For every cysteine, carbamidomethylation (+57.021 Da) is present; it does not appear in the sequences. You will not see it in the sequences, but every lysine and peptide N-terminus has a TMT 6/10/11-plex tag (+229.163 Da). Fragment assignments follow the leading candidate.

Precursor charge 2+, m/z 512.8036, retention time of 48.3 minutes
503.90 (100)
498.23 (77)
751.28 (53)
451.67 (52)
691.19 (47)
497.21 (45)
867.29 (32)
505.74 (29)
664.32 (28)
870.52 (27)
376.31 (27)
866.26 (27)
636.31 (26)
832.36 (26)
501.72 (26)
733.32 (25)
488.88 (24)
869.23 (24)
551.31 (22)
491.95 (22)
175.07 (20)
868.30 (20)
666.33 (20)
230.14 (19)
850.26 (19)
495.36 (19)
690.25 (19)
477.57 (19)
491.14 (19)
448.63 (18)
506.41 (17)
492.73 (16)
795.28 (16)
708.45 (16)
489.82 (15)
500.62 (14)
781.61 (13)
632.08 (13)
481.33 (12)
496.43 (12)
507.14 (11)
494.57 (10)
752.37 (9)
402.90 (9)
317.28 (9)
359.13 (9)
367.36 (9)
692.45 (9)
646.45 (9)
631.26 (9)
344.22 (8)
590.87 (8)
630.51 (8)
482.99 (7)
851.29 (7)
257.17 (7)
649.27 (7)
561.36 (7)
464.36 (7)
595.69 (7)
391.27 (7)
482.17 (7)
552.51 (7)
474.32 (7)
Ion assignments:
175.07,y1
474.32,y4
561.36,y5
708.45,y6
317.28,b1
464.36,b2
551.31,b3
664.32,b4
751.28,b5
850.26,b6
257.17,y2-NH3
344.22,y3-NH3
733.32,b5-H2O
832.36,b6-H2O
503.90,prec-H2O++
752.37,b5 isotope
851.29,b6 isotope
Best hit: SFSLSVR
Certainty: high, 85%
Other contenders: SFSISVR, very low, 10%
Leucine and isoleucine cannot be told apart here.
Theoretical neutral mass: 1023.5916 Da
Error: +1.0 ppm
Bond coverage: 6 of 6
Precursor neutral mass: 1023.593 Da
Residues whose order the peaks leave open: none

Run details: Origin (species): Homo sapiens. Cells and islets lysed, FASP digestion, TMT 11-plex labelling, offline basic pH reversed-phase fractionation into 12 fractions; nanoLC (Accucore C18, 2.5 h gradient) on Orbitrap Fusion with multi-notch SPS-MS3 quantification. Conditions of this sample: run type: fraction series; material: hiPSC-derived pancreatic endocrine cells and adult pancreatic islets (mixed in TMT pool); extract: basic pH reversed-phase peptide fraction. The protease used was trypsin. Acquired on Orbitrap Fusion with CID. Fragments were measured at unit resolution, so match them within 0.5 m/z.